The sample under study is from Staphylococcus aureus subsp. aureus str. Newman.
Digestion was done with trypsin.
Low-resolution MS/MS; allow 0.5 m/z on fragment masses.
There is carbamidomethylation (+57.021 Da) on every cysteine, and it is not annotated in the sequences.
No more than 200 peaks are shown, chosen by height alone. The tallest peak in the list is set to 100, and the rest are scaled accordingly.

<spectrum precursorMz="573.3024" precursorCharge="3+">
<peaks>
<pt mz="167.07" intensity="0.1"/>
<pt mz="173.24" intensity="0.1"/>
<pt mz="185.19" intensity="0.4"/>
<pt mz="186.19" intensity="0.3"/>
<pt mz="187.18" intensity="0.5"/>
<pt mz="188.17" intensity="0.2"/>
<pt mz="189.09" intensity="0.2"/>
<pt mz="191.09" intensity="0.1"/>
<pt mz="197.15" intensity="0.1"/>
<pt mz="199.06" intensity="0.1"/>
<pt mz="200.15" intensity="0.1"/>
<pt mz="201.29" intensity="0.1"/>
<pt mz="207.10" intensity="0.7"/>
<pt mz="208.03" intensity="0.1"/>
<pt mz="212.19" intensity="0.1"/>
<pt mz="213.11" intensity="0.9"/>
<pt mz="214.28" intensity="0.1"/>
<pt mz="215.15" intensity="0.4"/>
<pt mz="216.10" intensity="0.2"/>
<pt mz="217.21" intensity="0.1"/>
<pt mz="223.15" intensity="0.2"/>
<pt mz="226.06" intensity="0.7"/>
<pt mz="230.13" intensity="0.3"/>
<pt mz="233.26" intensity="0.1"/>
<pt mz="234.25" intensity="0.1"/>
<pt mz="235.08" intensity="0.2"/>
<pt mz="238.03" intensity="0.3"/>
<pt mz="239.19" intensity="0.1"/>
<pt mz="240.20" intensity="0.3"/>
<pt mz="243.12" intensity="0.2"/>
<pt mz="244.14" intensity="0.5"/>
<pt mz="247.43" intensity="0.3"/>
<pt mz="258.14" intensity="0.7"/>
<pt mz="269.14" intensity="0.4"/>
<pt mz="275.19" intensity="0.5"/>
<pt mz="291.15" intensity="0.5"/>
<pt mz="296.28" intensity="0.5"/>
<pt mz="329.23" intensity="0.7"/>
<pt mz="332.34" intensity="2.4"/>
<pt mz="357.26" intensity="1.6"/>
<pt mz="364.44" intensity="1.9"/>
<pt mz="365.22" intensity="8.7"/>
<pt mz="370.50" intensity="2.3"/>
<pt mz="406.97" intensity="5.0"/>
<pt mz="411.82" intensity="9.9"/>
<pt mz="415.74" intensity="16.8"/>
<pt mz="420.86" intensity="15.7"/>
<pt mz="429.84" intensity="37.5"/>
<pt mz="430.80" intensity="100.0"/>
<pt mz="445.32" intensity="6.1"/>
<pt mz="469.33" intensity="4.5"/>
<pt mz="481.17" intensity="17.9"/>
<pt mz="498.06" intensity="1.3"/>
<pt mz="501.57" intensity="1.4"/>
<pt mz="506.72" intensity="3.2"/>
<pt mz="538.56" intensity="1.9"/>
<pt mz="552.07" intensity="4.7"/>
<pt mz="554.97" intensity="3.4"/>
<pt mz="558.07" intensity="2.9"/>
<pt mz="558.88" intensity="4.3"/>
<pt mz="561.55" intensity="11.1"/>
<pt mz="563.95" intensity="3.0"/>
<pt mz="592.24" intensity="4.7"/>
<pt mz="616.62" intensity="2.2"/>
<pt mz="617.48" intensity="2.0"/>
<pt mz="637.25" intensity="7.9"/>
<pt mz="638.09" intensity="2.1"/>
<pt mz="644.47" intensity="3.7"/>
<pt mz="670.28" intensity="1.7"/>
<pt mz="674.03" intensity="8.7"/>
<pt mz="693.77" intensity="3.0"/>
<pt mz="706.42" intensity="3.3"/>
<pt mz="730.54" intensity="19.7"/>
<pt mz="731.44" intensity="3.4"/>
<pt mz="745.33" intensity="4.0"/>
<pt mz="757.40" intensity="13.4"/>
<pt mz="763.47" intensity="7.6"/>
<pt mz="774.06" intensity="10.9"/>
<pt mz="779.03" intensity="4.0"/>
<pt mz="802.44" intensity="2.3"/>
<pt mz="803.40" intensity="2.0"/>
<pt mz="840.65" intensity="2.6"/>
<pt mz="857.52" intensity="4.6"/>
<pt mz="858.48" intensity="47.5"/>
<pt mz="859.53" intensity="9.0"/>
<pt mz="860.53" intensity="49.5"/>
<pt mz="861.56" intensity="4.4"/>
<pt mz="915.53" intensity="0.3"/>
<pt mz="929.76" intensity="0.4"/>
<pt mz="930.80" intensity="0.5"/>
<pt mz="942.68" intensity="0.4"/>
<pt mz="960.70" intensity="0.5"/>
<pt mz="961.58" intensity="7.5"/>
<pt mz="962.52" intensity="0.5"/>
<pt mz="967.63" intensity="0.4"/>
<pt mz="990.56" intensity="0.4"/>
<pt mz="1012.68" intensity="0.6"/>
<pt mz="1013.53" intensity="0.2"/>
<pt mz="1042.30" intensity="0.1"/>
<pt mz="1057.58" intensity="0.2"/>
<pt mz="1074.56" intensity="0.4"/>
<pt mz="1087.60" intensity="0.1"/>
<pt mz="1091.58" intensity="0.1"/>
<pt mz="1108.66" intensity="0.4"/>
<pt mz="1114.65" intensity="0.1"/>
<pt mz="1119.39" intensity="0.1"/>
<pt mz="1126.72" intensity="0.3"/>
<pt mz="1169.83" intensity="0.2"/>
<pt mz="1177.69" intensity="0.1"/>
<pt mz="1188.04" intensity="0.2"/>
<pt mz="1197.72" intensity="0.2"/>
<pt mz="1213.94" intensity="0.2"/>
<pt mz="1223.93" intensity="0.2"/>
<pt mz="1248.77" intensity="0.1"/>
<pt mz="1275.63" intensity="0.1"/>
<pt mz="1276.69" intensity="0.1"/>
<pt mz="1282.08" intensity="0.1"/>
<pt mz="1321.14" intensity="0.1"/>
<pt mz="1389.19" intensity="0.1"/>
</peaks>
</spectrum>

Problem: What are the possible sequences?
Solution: SFR(+10.01)NEITPGNFIFR(+10.01), 99%

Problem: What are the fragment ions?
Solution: y2 332.34; b7-18(2+) 420.86; b7(2+) 429.84; y7(2+) 430.80; y3 445.32; b8-18(2+) 469.33; y8(2+) 481.17; b9(2+) 506.72; b10-18(2+) 554.97; b10(2+) 563.95; y4 592.24; b11(2+) 637.25; b5 644.47; b12(2+) 693.77; y5 706.42; b6 757.40; y6 763.47; b7 858.48; b7 iso1 859.53; y7 860.53; y7 iso1 861.56; y8 961.58; y8 iso1 962.52

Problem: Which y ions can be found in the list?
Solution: y2, y3, y4, y5, y6, y7 and y8.

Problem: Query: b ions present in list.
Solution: b5, b6, b7, b9, b10, b11 and b12.

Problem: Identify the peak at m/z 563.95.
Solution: You are looking at b10(2+) at m/z 563.95, which corresponds to the first 10 residues (SFRNEITPGN), charge 2+.